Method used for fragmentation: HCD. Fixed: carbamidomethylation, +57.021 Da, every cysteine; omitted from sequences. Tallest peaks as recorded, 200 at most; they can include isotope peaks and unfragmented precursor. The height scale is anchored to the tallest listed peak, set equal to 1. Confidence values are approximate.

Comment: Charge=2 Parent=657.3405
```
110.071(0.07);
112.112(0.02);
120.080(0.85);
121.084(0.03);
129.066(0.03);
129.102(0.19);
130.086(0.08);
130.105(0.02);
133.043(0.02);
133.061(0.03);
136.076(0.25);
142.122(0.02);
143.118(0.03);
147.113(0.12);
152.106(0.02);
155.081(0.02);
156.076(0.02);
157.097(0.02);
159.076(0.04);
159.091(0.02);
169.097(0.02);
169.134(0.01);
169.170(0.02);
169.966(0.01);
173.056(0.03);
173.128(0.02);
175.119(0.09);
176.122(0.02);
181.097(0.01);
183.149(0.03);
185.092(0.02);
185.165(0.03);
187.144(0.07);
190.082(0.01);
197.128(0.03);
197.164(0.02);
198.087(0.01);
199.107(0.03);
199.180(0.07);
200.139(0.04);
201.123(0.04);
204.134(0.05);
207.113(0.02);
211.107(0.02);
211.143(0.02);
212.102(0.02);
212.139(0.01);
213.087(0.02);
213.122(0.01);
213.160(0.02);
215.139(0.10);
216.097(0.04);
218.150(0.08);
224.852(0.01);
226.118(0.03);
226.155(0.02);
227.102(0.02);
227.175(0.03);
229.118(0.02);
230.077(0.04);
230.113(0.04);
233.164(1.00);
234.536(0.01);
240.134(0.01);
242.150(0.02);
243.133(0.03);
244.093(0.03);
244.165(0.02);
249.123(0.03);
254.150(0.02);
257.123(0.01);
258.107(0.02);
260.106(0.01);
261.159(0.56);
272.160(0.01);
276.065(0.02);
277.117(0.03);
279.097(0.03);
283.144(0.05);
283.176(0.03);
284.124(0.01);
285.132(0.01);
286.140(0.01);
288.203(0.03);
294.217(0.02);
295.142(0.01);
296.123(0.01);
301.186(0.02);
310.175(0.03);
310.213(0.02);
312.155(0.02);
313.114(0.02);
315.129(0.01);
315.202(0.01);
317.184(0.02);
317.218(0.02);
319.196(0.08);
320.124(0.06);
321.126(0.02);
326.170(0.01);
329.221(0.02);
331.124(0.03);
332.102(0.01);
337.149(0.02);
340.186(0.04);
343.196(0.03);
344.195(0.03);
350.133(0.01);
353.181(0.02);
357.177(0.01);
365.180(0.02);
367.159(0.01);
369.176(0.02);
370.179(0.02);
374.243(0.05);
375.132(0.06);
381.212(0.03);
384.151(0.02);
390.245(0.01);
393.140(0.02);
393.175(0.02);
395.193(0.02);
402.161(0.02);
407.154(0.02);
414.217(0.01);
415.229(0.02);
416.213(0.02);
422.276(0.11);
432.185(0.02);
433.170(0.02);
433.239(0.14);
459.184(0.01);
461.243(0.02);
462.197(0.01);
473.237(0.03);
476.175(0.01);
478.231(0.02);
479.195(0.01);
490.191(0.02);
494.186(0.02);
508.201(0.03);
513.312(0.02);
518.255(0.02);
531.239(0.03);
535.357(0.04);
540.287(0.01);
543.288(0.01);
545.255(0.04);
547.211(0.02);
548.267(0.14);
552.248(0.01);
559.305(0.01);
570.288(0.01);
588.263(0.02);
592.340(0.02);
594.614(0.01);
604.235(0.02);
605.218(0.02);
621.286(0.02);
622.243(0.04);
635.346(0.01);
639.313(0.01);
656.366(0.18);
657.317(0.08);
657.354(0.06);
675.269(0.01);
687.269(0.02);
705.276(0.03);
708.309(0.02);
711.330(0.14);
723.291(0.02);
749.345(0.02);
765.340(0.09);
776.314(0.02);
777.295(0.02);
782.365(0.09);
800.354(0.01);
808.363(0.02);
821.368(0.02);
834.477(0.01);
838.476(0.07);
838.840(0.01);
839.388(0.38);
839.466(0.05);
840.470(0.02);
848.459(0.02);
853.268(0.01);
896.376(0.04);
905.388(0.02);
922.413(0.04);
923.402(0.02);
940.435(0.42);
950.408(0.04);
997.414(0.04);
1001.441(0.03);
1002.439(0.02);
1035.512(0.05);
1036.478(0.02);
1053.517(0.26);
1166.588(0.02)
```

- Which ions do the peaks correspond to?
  [(120.080, "imm F"), (121.084, "imm F isotope"), (129.066, "int(GA)"), (129.102, "y1-H2O"), (130.086, "y1-NH3"), (130.105, "y1-H2O isotope"), (136.076, "imm Y"), (147.113, "y1"), (159.076, "int(TG)"), (187.144, "int(LT-CO)"), (197.128, "int(LT-H2O)"), (198.087, "int(NT-H2O)"), (199.180, "int(LL-CO)"), (200.139, "y2-H2O"), (201.123, "y2-NH3"), (212.102, "int(TGA-H2O)"), (215.139, "int(LT)"), (216.097, "int(NT)"), (218.150, "y2"), (227.175, "int(LL)"), (230.077, "int(DN)"), (230.113, "int(TGA)"), (233.164, "a2"), (254.150, "int(LTG-H2O)"), (261.159, "b2"), (272.160, "int(LTG)"), (279.097, "int(YD)"), (301.186, "y3-H2O"), (313.114, "int(DNT-H2O)"), (319.196, "y3"), (331.124, "int(DNT)"), (343.196, "int(LTGA)"), (350.133, "int(AYD)"), (374.243, "b3"), (393.140, "int(YDN)"), (393.175, "int(TGAY)"), (402.161, "int(DNTA)"), (407.154, "int(GAYD)"), (415.229, "y4-H2O"), (416.213, "y4-NH3"), (433.239, "y4"), (494.186, "int(YDNT)"), (518.255, "y10-H2O++"), (531.239, "y5-NH3"), (548.267, "y5"), (711.330, "y6"), (765.340, "y7-NH3"), (782.365, "y7"), (839.388, "y8"), (923.402, "y9-NH3"), (940.435, "y9"), (1035.512, "y10-H2O"), (1053.517, "y10")]

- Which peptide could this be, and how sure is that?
  FLLTGAYDNTAK, probability 99%